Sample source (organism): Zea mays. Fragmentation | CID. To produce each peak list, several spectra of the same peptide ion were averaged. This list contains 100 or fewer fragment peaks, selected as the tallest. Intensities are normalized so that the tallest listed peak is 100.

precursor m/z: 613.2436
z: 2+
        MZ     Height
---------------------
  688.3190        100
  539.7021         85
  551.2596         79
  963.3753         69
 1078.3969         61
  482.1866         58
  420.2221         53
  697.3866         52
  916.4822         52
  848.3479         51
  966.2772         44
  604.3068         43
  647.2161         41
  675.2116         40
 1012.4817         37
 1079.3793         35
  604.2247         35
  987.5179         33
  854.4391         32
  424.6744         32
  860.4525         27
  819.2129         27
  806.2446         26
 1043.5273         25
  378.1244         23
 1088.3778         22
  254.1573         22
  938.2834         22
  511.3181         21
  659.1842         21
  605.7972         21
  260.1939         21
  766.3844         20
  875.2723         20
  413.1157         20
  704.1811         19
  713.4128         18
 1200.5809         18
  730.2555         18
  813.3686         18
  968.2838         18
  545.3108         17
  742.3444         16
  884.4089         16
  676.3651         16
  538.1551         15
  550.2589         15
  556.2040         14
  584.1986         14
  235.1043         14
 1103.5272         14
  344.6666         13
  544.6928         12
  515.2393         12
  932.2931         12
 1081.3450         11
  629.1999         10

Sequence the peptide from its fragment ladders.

Charge 2+ and m/z 613.2436 put the neutral mass of the precursor at 1224.473 Da.

y series (read from the C-terminus; start 19.018, water plus a proton):
y2 260.1939: +241.1761 = a gap that may be K + L/I (this step gives no order)
y ion 420.2221: +160.0282 = a gap that may be C + G (this step gives no order)
y ion 551.2596: +131.0375 = M
y ion 688.3190: +137.0594 = H
y ion 848.3479: +160.0289 = a gap that may be C + G (this step gives no order)
y ion 963.3753: +115.0274 = D
y ion 1078.3969: +115.0216 = D
MH+ exceeds the last y ion by 147.08, corresponding to F

b ions: N-terminus first, starting mass one proton (1.007):
b ion 378.1244: +377.1171 = an open gap
b ion 538.1551: +160.0307 = a gap that may be C + G (this step gives no order)
b ion 675.2116: +137.0565 = H
b ion 806.2446: +131.0330 = M
b ion 966.2772: +160.0326 = a gap that may be C + G (this step gives no order)
Delta mass, final b ion to full peptide (MH+ minus water): 241.19 = a gap that may be K + L/I (this step gives no order)

Together the steps give FDD[160.0307 Da]HM[160.0326 Da][241.1761 Da], with each open stretch written as its mass.

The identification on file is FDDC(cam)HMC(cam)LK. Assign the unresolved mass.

160.0307 = C(cam) (calculated 160.031)
160.0326 = C(cam) (calculated 160.031)
241.1761 = LK (calculated 241.179)
The whole peptide comes to 1224.473 Da, against 1224.473 measured.

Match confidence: near certain, 99%
Assigned peaks: 235.1043 a2, 260.1939 y2, 344.6666 y5^2+, 378.1244 b3, 413.1157 internal-DC(cam)H, 420.2221 y3, 424.6744 y6^2+, 482.1866 y7^2+, 538.1551 b4, 539.7021 y8^2+, 551.2596 y4, 604.2247 p-18^2+, 647.2161 a5, 675.2116 b5, 688.3190 y5, 806.2446 b6, 848.3479 y6, 938.2834 a7, 963.3753 y7, 966.2772 b7, 1078.3969 y8